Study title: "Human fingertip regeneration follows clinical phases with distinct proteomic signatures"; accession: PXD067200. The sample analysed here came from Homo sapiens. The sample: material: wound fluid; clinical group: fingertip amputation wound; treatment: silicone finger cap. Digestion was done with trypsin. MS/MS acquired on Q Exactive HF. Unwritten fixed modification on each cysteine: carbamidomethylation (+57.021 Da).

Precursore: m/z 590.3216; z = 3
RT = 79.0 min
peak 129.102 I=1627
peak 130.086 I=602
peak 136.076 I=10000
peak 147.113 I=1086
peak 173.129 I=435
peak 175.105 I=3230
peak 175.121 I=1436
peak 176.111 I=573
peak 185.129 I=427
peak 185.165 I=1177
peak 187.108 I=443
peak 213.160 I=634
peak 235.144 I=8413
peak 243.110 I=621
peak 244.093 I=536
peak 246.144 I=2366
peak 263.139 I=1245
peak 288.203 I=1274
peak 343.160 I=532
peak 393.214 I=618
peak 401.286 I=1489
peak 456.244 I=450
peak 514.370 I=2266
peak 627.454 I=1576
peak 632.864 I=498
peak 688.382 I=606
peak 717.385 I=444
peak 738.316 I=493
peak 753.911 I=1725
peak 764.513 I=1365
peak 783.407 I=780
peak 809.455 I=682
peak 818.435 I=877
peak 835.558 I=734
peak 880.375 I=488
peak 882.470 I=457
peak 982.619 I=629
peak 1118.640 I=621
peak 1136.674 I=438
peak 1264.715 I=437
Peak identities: 175.121 -> y1 +R, 288.203 -> y2 +L, 401.286 -> y3 +I, 514.370 -> y4 +L, 627.454 -> y5 +L, 764.513 -> y6 +H, 835.558 -> y7 +A, 982.619 -> y8 +F, 1264.715 -> y10 +EH(ox), 632.864 -> y10++, 753.911 -> y13++ +GGQ, 263.139 -> b2 +YV, 1118.640 -> y9-NH3, 688.382 -> y11-NH3++, 235.144 -> a2, 243.110 -> int. GGQ, 136.076 -> imm Y
Ranked matches:
1) YVGGQEH(ox)FAHLLILR | fair, 75%
Precursor neutral mass: 1767.943 Da